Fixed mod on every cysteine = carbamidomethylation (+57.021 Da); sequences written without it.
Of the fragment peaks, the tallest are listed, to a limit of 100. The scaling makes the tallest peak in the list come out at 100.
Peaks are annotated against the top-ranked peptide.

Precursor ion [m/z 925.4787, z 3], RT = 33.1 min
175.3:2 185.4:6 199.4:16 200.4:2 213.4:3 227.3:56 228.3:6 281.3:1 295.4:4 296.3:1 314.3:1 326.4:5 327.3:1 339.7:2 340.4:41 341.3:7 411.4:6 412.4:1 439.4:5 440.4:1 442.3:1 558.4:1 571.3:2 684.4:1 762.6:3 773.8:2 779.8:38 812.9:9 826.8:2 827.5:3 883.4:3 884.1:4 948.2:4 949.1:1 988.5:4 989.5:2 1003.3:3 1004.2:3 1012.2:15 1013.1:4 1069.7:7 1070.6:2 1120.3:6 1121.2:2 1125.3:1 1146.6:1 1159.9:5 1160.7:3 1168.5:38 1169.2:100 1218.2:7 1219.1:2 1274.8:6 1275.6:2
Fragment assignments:
ion	m/z
y1	175.3
y8	988.5
y13^2+	762.6
y15^2+	883.4
y16^2+	948.2
y17^2+	1012.2
y18^2+	1069.7
y19^2+	1120.3
y20^2+	1168.5
y20^3+	779.8
y21^2+	1218.2
y21^3+	812.9
y22^2+	1274.8
b2	227.3
b3	340.4
b4	439.4
a2	199.4
a4	411.4
b4 13C	440.4
y8 13C	989.5
Sequences that fit:
1. ILLVPTDQEIESVFSDETAENLRR	0.99
Modified residues: none
Formula: C120H196N32O43
Monoisotopic mass: 2773.4134 Da
Share of listed intensity explained: 59%
Bond coverage: 11 of 23
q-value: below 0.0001
Organism: Drosophila melanogaster
Neutral mass: 2773.414 Da

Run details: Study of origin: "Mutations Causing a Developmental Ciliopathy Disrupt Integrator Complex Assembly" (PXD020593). Species listed for the study: Drosophila melanogaster and Homo sapiens. Recorded for this sample: strain: S2. The protease here was trypsin. The experiment used Orbitrap Fusion as its mass spectrometer. The fragment scans are low resolution (about ±0.5 m/z).